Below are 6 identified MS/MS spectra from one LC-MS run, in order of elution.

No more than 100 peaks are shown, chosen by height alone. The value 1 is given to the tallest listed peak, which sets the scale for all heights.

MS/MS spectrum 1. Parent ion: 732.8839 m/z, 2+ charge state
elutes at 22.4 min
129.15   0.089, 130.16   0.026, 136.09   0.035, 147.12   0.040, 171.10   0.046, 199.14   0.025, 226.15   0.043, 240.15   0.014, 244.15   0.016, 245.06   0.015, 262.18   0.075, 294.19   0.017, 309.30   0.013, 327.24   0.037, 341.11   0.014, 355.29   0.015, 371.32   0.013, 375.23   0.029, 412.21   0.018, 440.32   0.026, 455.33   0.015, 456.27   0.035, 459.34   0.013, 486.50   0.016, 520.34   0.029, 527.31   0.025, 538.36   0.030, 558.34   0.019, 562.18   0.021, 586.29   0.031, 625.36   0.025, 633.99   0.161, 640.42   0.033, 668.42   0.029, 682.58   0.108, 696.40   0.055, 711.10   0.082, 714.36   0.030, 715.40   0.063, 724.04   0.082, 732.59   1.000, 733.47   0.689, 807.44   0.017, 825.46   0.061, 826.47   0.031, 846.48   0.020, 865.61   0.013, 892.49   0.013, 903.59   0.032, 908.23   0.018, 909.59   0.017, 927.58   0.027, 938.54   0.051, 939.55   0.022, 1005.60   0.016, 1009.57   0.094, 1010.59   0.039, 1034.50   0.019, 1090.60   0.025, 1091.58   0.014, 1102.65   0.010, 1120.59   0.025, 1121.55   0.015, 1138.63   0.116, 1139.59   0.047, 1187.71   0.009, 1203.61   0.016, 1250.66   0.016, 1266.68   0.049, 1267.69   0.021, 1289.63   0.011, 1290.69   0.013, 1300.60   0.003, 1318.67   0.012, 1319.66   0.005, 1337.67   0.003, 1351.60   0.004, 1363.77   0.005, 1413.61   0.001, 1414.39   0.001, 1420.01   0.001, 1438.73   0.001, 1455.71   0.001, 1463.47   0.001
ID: TPKEAIEGTYIDK
ID confidence: 99%
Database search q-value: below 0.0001
Marked peaks:
y1 +K	147.12
y2 +D	262.18
y3 +I	375.23
y4 +Y	538.36
y6 +GT	696.40
y7 +E	825.46
y8 +I	938.54
y9 +A	1009.57
y10 +E	1138.63
y11 +K	1266.68
y11²⁺	633.99
y12 +P	1363.77
y12²⁺	682.58
b2 +TP	199.14
b3 +K	327.24
b4 +E	456.27
b5 +A	527.31
b6 +I	640.42
b9 +EGT	927.58
b10 +Y	1090.60
b11 +I	1203.61
b12 +D	1318.67
y1-H2O	129.15
y2-H2O	244.15
y4-H2O	520.34
y7-H2O	807.44
y10-H2O	1120.59
b3-H2O	309.30
b9-H2O	909.59
b12-H2O	1300.60
a2	171.10
a12	1290.69
parent-H2O²⁺	724.04
immonium Y	136.09
y8 isotope	939.55
y9 isotope	1010.59
b10 isotope	1091.58
y10 isotope	1139.59
y11 isotope	1267.69
b12 isotope	1319.66

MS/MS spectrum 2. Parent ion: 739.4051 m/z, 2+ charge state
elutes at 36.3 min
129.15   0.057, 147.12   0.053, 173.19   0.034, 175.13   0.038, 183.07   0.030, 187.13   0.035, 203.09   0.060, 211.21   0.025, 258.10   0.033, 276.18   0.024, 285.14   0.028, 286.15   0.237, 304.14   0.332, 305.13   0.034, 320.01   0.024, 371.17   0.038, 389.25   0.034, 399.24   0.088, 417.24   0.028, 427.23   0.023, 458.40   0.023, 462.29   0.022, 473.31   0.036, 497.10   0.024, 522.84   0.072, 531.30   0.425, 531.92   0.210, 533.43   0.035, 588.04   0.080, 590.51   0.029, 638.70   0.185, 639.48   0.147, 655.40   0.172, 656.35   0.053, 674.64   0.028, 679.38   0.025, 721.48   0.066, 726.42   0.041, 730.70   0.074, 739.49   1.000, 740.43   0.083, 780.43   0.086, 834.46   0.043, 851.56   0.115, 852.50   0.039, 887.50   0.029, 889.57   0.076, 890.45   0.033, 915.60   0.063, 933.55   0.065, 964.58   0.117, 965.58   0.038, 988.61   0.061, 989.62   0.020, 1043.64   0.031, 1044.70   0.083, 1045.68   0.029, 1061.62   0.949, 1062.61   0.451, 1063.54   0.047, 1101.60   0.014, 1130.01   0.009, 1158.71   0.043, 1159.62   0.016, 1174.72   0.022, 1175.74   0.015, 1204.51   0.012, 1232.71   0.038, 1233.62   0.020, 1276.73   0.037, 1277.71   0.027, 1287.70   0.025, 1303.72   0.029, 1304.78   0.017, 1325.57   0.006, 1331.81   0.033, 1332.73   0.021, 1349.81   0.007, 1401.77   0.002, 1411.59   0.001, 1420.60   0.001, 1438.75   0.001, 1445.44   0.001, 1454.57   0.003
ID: SDTLPLATRYNVK
ID confidence: 99%
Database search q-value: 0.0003
Marked peaks:
y1 +K	147.12
y5	679.38
y6 +T	780.43
y7 +A	851.56
y8 +L	964.58
y9 +P	1061.62
y9²⁺	531.30
y10 +L	1174.72
y10²⁺	588.04
y11²⁺ +T	638.70
b2 +SD	203.09
b3 +T	304.14
b4 +L	417.24
b11	1232.71
b12 +V	1331.81
y1-H2O	129.15
y7-NH3	834.46
y9-H2O	1043.64
y9-NH3	1044.70
b3-H2O	286.15
b4-H2O	399.24
b10-NH3	1101.60
a2	175.13
a3	276.18
a4	389.25
a12	1303.72
y7 isotope	852.50
y8 isotope	965.58
y9-NH3 isotope	1045.68
y9 isotope	1062.61
y10 isotope	1175.74
b11 isotope	1233.62
b12 isotope	1332.73

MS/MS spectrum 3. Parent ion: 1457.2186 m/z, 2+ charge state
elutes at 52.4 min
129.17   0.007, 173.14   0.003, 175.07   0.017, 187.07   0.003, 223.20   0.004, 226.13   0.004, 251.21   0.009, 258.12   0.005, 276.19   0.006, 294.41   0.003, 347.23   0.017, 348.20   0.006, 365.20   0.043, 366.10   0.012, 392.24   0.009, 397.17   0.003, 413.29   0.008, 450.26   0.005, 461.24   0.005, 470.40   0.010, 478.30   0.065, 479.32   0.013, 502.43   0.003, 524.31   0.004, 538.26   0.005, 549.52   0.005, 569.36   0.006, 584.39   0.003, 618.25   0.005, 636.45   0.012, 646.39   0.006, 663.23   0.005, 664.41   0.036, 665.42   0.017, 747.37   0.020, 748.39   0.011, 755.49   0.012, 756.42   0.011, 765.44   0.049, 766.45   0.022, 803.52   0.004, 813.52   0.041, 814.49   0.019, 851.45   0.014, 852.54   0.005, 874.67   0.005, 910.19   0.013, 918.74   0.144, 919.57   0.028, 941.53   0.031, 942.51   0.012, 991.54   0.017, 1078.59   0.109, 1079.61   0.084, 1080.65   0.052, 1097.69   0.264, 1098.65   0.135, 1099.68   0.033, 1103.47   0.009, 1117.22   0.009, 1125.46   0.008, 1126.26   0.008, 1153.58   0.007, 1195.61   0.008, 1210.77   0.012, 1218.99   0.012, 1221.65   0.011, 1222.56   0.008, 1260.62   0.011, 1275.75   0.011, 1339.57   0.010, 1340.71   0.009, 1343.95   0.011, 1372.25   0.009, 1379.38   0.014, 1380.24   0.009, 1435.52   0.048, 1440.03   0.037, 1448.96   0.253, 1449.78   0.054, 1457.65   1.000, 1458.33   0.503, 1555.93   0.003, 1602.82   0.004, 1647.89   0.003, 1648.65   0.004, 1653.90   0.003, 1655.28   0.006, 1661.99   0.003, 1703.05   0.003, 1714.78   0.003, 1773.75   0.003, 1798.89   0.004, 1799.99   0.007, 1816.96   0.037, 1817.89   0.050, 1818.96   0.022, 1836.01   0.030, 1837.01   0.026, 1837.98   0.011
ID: NIHLWTPTDGGSWHVDQRPFVGHTR
ID confidence: 99%
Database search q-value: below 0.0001
Marked peaks:
y1 +R	175.07
y2 +T	276.19
y3 +H	413.29
y4 +G	470.40
y5 +V	569.36
y7 +PF	813.52
y9 +QR	1097.69
y16	1836.01
y16²⁺	918.74
y23²⁺	1343.95
b3 +NIH	365.20
b4 +L	478.30
b5 +W	664.41
b6 +T	765.44
b9 +PTD	1078.59
b14	1602.82
b15²⁺ +V	851.45
b16 +D	1816.96
y10-NH3	1195.61
y16-H2O	1817.89
b3-H2O	347.23
b4-NH3	461.24
b5-H2O	646.39
b6-H2O	747.37
b16-H2O	1798.89
b16-NH3	1799.99
a5	636.45
b3 isotope	366.10
b4 isotope	479.32
b5 isotope	665.42
b6 isotope	766.45
y7 isotope	814.49
y9 isotope	1098.65
y16 isotope	1837.01

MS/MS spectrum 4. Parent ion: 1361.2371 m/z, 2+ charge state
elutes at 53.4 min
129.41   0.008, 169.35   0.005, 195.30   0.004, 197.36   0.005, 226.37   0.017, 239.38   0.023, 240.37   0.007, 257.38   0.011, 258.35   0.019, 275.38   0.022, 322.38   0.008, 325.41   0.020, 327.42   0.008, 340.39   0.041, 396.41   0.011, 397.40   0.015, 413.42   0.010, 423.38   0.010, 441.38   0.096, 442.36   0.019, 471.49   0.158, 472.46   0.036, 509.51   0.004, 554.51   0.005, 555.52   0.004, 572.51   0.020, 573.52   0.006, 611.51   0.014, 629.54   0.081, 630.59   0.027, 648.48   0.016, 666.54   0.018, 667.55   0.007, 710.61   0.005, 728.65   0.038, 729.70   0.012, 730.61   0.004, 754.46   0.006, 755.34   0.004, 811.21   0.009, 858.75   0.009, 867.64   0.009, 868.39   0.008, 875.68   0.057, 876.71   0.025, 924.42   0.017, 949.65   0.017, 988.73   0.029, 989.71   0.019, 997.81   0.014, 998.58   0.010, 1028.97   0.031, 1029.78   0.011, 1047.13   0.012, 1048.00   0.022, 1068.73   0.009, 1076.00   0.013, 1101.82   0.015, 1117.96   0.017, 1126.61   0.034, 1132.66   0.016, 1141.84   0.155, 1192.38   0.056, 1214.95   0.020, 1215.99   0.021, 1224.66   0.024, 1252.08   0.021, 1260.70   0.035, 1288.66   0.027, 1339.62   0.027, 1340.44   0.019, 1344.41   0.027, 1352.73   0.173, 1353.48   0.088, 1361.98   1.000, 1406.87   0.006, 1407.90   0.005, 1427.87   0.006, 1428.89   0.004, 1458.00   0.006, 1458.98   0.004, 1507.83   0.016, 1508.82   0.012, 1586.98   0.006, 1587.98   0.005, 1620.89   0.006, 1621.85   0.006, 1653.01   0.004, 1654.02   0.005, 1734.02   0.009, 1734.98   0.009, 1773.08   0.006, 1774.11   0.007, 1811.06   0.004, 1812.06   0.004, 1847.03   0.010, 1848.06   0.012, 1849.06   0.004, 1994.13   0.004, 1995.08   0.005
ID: AMHTPKPSVGEEKDIIIFVGTPVQK
ID confidence: 99%
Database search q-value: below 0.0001
Marked peaks:
y2 +QK	275.38
y4 +PV	471.49
y5 +T	572.51
y6 +G	629.54
y7 +V	728.65
y8 +F	875.68
y9 +I	988.73
y10 +I	1101.82
y11 +I	1214.95
y13 +KD	1458.00
y14 +E	1586.98
y16 +GE	1773.08
y19²⁺ +PSV	1028.97
b3 +AMH	340.39
b4 +T	441.38
b6 +PK	666.54
b9 +PSV	949.65
b14	1507.83
b15 +I	1620.89
b16 +I	1734.02
b16²⁺	867.64
b17 +I	1847.03
b17²⁺	924.42
b18 +F	1994.13
b18²⁺	997.81
y2-H2O	257.38
y2-NH3	258.35
y5-H2O	554.51
y6-H2O	611.51
y7-H2O	710.61
b3-H2O	322.38
b4-H2O	423.38
b6-H2O	648.48
a4	413.42
parent-H2O²⁺	1352.73
b4 isotope	442.36
y4 isotope	472.46
y5 isotope	573.52
y6 isotope	630.59
b6 isotope	667.55
y7 isotope	729.70
y8 isotope	876.71
y13 isotope	1458.98
b14 isotope	1508.82
y14 isotope	1587.98
b15 isotope	1621.85
b16 isotope	1734.98
y16 isotope	1774.11
b17 isotope	1848.06
b18 isotope	1995.08

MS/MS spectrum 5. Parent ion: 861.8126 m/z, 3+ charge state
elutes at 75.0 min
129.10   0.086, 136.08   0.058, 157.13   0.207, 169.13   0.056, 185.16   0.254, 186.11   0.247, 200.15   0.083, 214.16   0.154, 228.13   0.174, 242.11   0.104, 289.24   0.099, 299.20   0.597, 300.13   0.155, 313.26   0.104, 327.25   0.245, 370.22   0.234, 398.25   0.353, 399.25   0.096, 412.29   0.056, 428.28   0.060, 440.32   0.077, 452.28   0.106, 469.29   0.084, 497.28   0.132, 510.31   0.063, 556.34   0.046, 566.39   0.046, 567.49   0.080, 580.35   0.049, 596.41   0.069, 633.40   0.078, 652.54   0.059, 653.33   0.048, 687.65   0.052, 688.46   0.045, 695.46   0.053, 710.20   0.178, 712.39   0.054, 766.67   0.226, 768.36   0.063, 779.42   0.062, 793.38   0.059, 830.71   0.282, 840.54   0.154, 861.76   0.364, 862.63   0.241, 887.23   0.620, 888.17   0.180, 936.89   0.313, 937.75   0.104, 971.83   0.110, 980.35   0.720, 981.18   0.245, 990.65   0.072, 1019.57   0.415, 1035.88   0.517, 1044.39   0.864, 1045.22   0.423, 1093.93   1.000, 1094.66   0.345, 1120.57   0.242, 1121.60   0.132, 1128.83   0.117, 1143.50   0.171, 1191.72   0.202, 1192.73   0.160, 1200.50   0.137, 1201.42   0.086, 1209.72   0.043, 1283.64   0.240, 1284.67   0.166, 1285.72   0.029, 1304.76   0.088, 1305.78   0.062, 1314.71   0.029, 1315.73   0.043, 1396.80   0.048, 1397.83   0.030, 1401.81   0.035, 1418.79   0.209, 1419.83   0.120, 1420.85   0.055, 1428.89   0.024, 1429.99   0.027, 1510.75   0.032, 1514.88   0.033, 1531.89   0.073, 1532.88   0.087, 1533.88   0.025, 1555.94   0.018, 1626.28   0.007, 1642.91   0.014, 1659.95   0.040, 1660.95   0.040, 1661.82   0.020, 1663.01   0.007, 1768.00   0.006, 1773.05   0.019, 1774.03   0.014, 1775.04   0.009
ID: ALNVVQSVLQINLSNSTNRGSVAAK
ID confidence: 99%
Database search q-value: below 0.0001
Marked peaks:
y3 +AAK	289.24
y9²⁺	452.28
y10 +S	990.65
y12 +SN	1191.72
y12²⁺	596.41
y13 +L	1304.76
y14 +N	1418.79
y14²⁺	710.20
y15 +I	1531.89
y15²⁺	766.67
y16 +Q	1659.95
y16²⁺	830.71
y17 +L	1773.05
y17²⁺	887.23
y18²⁺ +V	936.89
y19²⁺ +S	980.35
y20²⁺ +Q	1044.39
y21²⁺ +V	1093.93
y22²⁺ +V	1143.50
y23²⁺ +N	1200.50
b2 +AL	185.16
b3 +N	299.20
b4 +V	398.25
b5 +V	497.28
b6²⁺ +Q	313.26
b7 +S	712.39
y1-H2O	129.10
y2-H2O	200.15
y14-NH3	1401.81
y15-NH3	1514.88
b7-NH3	695.46
a2	157.13
a5	469.29
y4-H2O or a4	370.22
b4 isotope	399.25
y12 isotope	1192.73
y13 isotope	1305.78
y14 isotope	1419.83
y16 isotope	1660.95
y17 isotope	1774.03

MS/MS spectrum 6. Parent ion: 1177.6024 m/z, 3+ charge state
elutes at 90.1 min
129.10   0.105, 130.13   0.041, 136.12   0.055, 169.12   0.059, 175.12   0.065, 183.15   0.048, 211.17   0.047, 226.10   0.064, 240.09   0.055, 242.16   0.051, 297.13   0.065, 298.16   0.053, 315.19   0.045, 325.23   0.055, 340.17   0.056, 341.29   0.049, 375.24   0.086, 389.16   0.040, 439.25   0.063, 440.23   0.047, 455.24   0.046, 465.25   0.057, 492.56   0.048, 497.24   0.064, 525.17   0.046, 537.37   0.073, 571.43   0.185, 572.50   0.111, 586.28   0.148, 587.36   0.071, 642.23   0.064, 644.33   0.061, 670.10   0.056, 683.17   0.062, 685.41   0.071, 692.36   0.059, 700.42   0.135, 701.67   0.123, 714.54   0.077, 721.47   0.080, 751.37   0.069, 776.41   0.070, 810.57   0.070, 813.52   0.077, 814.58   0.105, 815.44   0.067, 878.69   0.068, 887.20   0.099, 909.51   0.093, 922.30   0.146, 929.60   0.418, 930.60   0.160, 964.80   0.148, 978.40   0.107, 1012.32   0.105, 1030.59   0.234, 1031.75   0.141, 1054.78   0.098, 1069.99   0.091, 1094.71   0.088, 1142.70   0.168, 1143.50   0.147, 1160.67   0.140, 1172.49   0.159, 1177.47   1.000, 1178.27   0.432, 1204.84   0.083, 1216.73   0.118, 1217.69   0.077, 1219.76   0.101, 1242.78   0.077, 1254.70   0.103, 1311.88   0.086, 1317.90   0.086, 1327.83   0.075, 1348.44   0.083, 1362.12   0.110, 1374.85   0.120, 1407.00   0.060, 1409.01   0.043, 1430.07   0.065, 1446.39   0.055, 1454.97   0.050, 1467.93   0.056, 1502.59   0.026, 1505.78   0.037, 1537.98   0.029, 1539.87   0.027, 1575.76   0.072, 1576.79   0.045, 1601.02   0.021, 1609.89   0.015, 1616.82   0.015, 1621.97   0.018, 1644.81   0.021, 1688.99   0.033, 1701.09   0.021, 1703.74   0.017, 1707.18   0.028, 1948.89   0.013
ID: VDKDRSGVISDTELQQALSNGTWTPFNPVTVR
ID confidence: 90%
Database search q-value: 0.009
Marked peaks:
y1 +R	175.12
y3 +TV	375.24
y5 +PV	571.43
y6 +N	685.41
y8 +PF	929.60
y9 +T	1030.59
y10 +W	1216.73
y11 +T	1317.90
y12 +G	1374.85
y14 +SN	1575.76
y15 +L	1688.99
b17²⁺	922.30
y7-H2O	814.58
b3-H2O	325.23
a3	315.19
y7-H2O isotope	815.44
y8 isotope	930.60
y9 isotope	1031.75
y10 isotope	1217.69
y14 isotope	1576.79

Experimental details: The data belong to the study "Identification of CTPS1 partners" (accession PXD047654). The analysed material came from Homo sapiens. The study asks which proteins associate with the CTP synthetase CTPS1. GFP-tagged CTPS1 or GFP alone was stably expressed in CTPS1-knockout HEK293T cells and pulled down with anti-GFP beads for interactor identification by LC-MS/MS, with four independent samples per bait. The protease here was trypsin. Fragmentation: HCD; instrument: Orbitrap Fusion. Fragment tolerance: 0.5 m/z.